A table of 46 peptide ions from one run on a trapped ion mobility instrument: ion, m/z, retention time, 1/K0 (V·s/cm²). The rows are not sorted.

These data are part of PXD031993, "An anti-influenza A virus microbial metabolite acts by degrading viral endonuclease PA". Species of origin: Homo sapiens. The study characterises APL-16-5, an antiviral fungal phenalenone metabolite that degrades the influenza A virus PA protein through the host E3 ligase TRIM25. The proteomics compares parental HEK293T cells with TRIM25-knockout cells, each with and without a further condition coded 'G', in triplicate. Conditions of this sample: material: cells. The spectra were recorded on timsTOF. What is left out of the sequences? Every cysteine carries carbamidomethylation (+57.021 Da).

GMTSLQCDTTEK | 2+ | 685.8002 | 17.6 min | 0.966
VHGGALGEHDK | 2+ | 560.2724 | 6.8 min | 0.875
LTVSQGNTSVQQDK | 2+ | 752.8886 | 14.2 min | 1.019
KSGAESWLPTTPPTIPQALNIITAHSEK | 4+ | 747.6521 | 80.1 min | 0.978
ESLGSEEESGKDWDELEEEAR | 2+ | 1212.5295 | 45.1 min | 1.244
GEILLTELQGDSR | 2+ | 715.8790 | 55.9 min | 1.007
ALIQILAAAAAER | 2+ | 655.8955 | 79.0 min | 1.042
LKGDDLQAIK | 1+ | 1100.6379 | 19.4 min | 1.251
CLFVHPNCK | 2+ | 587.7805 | 20.5 min | 0.907
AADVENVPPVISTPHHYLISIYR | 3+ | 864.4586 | 61.8 min | 0.999
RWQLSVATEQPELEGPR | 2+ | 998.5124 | 50.1 min | 1.170
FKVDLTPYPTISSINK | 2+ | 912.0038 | 61.2 min | 1.155
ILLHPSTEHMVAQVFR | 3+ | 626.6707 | 49.1 min | 0.937
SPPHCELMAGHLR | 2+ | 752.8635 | 19.9 min | 1.037
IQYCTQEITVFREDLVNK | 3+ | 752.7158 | 60.8 min | 0.974
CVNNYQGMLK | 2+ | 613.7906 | 29.0 min | 0.920
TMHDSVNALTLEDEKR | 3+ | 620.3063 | 27.1 min | 0.912
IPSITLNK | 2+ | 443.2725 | 36.9 min | 0.795
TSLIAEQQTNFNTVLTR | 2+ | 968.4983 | 59.0 min | 1.154
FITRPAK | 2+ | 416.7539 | 8.9 min | 0.777
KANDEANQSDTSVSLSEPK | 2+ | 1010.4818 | 17.6 min | 1.138
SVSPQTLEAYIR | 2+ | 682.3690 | 59.5 min | 0.984
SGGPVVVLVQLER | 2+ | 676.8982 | 67.0 min | 0.973
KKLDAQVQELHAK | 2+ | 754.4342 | 9.9 min | 1.052
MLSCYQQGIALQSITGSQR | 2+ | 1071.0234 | 57.4 min | 1.204
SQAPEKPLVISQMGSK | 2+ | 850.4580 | 30.9 min | 1.079
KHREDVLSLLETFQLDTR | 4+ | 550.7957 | 76.1 min | 0.810
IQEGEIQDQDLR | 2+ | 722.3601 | 25.7 min | 0.997
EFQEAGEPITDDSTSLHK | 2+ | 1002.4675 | 30.6 min | 1.151
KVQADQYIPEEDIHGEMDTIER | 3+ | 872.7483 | 46.0 min | 0.984
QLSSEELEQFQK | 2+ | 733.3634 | 39.2 min | 1.017
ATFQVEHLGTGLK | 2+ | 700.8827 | 38.6 min | 1.032
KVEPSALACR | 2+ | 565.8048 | 12.9 min | 0.896
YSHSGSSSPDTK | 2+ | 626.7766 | 6.4 min | 0.908
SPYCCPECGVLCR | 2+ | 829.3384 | 33.9 min | 1.053
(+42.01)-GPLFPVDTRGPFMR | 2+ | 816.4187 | 46.8 min | 1.105
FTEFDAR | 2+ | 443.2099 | 24.7 min | 0.816
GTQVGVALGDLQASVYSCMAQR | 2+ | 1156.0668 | 76.7 min | 1.252
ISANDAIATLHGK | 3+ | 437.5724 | 35.1 min | 0.769
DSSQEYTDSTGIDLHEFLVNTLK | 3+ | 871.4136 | 82.0 min | 0.992
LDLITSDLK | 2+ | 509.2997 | 62.5 min | 0.852
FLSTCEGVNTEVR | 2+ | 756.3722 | 33.4 min | 1.012
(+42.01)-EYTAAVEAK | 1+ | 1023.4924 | 20.2 min | 1.143
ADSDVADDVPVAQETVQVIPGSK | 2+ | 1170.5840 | 58.6 min | 1.260
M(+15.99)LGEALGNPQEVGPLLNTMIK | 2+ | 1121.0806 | 79.7 min | 1.259
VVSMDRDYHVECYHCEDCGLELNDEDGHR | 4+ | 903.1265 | 34.7 min | 1.048